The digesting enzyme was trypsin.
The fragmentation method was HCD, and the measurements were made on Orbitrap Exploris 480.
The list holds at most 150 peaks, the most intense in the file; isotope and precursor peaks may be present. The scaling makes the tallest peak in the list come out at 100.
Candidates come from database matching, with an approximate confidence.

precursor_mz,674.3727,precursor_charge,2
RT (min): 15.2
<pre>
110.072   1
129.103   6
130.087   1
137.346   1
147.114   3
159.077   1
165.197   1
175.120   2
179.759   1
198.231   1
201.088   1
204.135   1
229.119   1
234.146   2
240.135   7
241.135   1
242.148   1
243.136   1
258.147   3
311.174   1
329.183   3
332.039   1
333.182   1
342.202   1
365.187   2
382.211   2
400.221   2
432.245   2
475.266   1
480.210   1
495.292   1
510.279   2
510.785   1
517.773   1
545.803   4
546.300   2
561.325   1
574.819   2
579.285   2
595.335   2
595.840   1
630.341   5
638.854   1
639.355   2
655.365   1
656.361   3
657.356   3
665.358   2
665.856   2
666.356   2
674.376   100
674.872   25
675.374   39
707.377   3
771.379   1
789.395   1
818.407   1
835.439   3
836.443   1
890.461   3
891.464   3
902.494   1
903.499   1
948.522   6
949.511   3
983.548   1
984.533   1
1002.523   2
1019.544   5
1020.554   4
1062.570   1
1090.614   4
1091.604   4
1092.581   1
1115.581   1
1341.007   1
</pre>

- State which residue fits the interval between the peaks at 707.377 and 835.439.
  The gap is 128.062, which matches glutamine (Q), residue mass 128.059.

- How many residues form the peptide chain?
  Its length is 13 residues.

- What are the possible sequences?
  ASVAALQKVDMSK (confidence 99%)

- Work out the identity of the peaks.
  674.376 [prec^2], 675.374 [prec^2 13C2], 674.872 [prec^2 13C], 240.135 [b3-H2O], 948.522 [y8], 129.103 [y1-H2O], 630.341 [y12-NH3^2], 545.803 [y10^2], 835.439 [y7], 707.377 [y6], 258.147 [b3], 147.114 [y1], 329.183 [b4], 546.300 [y10^2 13C], 665.358 [prec-H2O^2], 665.856 [prec-H2O^2 13C], 234.146 [y2], 595.335 [y11^2], 579.285 [y5], 365.187 [y3], 1002.523 [y9-NH3], 666.356 [prec-H2O^2 13C2], 400.221 [b5], 639.355 [y12^2 13C], 510.279 [y9^2], 382.211 [b5-H2O], 836.443 [y7 13C], 638.854 [y12^2], 818.407 [y7-NH3], 510.785 [y9^2 13C], 130.087 [y1-NH3], 480.210 [y4], 159.077 [b2], 595.840 [y11^2 13C], 983.548 [b10], 311.174 [b4-H2O], 495.292 [b6-H2O]

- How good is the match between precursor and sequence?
  Calc. m/z 674.3687, error +6.0 ppm.

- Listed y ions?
  y1, y2, y3, y4, y5, y6, y7, y8, y9, y10, y11 and y12.

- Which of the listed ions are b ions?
  b2, b3, b4, b5 and b10.

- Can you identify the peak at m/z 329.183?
  The peak at m/z 329.183 belongs to b4, i.e. the first 4 residues (ASVA), charge 1+.